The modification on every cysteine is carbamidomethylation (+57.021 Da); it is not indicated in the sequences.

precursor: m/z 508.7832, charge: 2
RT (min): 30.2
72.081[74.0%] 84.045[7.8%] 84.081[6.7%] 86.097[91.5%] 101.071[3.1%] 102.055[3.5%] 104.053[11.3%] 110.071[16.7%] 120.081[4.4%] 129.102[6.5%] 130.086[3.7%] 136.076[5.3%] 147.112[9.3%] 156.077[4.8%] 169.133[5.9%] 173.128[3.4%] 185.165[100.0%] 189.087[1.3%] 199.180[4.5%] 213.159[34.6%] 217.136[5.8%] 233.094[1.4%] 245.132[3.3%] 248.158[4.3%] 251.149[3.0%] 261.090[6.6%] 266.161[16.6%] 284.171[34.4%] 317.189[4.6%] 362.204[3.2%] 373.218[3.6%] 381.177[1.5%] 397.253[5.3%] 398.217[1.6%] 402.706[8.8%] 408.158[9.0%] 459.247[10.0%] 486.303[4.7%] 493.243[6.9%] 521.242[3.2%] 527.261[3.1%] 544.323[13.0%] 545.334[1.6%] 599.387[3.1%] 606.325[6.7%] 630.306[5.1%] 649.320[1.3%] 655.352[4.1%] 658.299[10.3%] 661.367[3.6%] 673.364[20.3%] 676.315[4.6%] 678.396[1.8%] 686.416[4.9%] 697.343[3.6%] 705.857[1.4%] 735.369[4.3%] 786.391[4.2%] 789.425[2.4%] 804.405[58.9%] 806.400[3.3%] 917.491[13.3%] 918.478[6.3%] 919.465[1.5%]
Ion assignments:
72.081: imm. V
84.045: imm. E-18
84.081: imm. K-17
86.097: imm. L/I
102.055: imm. E
104.053: imm. M
110.071: imm. H
120.081: imm. F
129.102: y1-18
130.086: y1-17
147.112: y1
185.165: a2
213.159: b2
217.136: int. LM-28
233.094: int. ME-28
245.132: int. LM
251.149: int. IH
261.090: int. ME
266.161: y2-18
284.171: y2
397.253: y3
398.217: int. FIH
402.706: y6(2+)
408.158: int. MEF
459.247: y7(2+)
521.242: int. LMEF
527.261: int. EFIH
544.323: y4
655.352: y5-18
673.364: y5
786.391: y6-18
804.405: y6
917.491: y7
Ranking:
1. VLMEFIHK (prob. 99%)
Modifications: none
Monoisotopic mass: 1015.5525 Da
Backbone bonds with an ion: 7 of 7
Source protein: Ribosomal protein L19 (NEZAVI_LOCUS14253, A0A9P0MVV9)
Location: 163-170
Measured neutral mass: 1015.552 Da
Residues the ladder does not order: none

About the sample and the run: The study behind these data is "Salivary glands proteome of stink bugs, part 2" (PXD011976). Derived from Nezara viridula. Enzyme used for proteolysis: trypsin. Instrument: Q Exactive Plus.